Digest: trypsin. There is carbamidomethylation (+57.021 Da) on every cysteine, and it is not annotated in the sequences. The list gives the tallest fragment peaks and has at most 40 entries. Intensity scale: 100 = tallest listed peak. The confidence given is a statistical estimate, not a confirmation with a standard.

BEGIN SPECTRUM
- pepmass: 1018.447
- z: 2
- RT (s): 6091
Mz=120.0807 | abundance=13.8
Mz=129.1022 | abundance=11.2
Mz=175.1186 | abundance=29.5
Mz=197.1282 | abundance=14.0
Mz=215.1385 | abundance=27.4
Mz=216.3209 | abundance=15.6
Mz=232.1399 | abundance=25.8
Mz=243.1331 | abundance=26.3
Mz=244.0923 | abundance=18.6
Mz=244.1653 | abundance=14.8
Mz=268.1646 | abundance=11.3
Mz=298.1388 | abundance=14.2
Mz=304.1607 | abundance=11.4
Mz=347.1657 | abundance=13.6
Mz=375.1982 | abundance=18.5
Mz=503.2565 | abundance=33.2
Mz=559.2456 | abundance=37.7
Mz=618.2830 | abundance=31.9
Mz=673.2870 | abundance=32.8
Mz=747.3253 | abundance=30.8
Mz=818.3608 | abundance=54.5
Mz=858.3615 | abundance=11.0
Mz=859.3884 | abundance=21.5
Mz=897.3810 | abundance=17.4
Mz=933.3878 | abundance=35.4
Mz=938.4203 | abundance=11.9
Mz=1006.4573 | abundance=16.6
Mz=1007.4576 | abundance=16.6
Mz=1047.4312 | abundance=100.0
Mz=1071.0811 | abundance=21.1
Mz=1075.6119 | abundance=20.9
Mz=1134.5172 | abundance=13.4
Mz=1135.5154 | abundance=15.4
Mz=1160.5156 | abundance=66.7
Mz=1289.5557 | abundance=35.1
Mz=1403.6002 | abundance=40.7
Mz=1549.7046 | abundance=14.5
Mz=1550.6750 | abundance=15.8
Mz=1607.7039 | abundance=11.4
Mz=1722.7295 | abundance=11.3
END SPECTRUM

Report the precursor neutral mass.
That works out to 2034.879 Da: (m/z − 1.00728) × 2.

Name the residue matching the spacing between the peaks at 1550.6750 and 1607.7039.
The residue matching the gap of 57.0289 is glycine (G), residue mass 57.0215.

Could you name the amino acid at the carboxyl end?
Arginine (R).

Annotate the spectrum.
y1 = 175.12 | y2 = 304.16 | y3 = 375.20 | y4 = 503.26 | y5 = 618.28 | y7 = 818.36 | y8 = 933.39 | y9 = 1047.43 | y10 = 1160.52 | y12 = 1403.60 | y13 = 1550.68 | y14 = 1607.70 | y15 = 1722.73 | y16++ = 897.38 | b2 = 243.13 | b7 = 747.33 | b12 = 1289.56 | b8-H2O = 858.36 | a2 = 215.14 | int NE = 244.09 | Imm-F = 120.08

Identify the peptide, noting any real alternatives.
ELAN[+0.9840]GFNELNDAEDQAER
Confidence: near certain
Competing matches: nothing close

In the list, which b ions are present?
b2, b7 and b12.

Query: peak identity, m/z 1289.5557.
m/z 1289.5557, ion b12, the first 12 residues (ELANGFNELNDA), charge 1+.

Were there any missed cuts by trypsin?
None present.

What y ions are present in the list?
y1, y2, y3, y4, y5, y7, y8, y9, y10, y12, y13, y14, y15 and y16.